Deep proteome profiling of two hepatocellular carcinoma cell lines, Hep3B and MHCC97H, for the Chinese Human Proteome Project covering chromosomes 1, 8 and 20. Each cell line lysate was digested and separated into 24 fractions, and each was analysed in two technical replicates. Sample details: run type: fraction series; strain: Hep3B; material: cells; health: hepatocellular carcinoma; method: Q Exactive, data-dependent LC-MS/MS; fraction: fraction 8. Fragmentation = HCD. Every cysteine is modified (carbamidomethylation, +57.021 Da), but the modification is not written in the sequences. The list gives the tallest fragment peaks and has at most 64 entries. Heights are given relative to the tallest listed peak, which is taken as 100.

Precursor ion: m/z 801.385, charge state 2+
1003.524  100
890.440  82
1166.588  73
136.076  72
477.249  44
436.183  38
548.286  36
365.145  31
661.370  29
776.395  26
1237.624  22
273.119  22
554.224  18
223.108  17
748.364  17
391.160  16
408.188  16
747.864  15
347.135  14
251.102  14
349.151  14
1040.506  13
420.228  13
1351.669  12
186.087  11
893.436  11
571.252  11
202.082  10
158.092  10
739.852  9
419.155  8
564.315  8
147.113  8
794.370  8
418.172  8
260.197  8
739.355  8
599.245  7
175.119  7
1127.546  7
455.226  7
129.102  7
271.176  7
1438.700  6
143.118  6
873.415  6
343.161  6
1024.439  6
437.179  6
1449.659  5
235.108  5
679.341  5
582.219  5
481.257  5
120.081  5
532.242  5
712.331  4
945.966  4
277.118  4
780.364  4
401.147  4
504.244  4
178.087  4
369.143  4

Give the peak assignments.
147.113 y1, 260.197 y2, 420.228 y3, 477.249 y4, 548.286 y5, 661.370 y6, 776.395 y7, 890.440 y8, 1003.524 y9, 1166.588 y10, 1237.624 y11, 1351.669 y12, 1438.700 y13, 251.102 b2, 365.145 b3, 436.183 b4, 599.245 b5, 712.331 b6, 129.102 y1-H2O, 873.415 y8-NH3, 347.135 b3-H2O, 418.172 b4-H2O, 419.155 b4-NH3, 582.219 b5-NH3, 223.108 a2, 408.188 a4, 571.252 a5, 158.092 int. NA-CO, 186.087 int. NA, 202.082 int. SN, 235.108 int. AY, 273.119 int. SNA, 343.161 int. LND, 349.151 int. NAY, 136.076 imm(Y)

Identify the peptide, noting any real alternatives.
YSNAYLNDLAGCIK - 99%